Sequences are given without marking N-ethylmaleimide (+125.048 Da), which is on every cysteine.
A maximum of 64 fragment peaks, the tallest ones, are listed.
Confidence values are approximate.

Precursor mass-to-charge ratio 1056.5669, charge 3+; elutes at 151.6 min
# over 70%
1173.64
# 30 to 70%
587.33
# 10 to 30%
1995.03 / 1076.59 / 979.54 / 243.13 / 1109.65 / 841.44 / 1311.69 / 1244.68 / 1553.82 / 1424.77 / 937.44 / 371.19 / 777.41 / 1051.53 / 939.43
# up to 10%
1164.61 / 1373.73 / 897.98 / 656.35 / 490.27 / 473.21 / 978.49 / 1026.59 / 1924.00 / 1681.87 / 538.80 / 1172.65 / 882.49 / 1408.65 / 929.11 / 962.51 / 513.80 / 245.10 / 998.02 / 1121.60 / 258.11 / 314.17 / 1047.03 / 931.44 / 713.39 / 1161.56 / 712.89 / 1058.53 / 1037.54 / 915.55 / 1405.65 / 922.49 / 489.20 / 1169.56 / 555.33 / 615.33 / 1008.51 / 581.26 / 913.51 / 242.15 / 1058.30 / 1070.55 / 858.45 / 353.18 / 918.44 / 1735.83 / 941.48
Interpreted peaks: 615.33 y(5); 882.49 y(8); 979.54 y(9); 490.27 y(9)++; 1076.59 y(10); 538.80 y(10)++; 1173.64 y(11); 587.33 y(11)++; 1244.68 y(12); 1373.73 y(13); 922.49 b(8); 1051.53 b(9); 1164.61 b(10); 1311.69 b(11); 656.35 b(11)++; 1424.77 b(12); 712.89 b(12)++; 1553.82 b(13); 777.41 b(13)++; 1681.87 b(14); 841.44 b(14)++; 897.98 b(15)++; 1924.00 b(16); 962.51 b(16)++; 1995.03 b(17); 998.02 b(17)++; 243.13 y(2)-H2O; 915.55 y(9)-CH4SO; 1109.65 y(11)-CH4SO; 555.33 y(11)-CH4SO++; 1037.54 b(18)-H2O++; 242.15 internal QL; 258.11 internal EQ; 314.17 internal LEA; 353.18 internal LEQ-H2O; 371.19 internal LEQ; 713.39 b(12)++ isotope
Peptide call: ITSDR[Label:13C(6)15N(4)]PLEELFLEQLEAPPPPGLAM[Oxidation]K[Label:13C(6)15N(2)]LE, probability 99%
Modifications: a heavy SILAC label on R5, oxidation on M25 and a heavy SILAC label on K26 | Explained intensity: 78% | Bonds covered: 14 of 27 | From protein: Protein ultraspiracle (usp, P20153) | Taxon: Drosophila melanogaster | Residues the ladder does not order: I1-E8, P21-L23, A24-E28

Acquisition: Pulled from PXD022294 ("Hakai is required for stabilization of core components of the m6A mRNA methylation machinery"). The biological material was derived from Drosophila melanogaster. Proteins were proteolysed with trypsin. Fragmentation was carried out by HCD, with Q Exactive Plus as the instrument.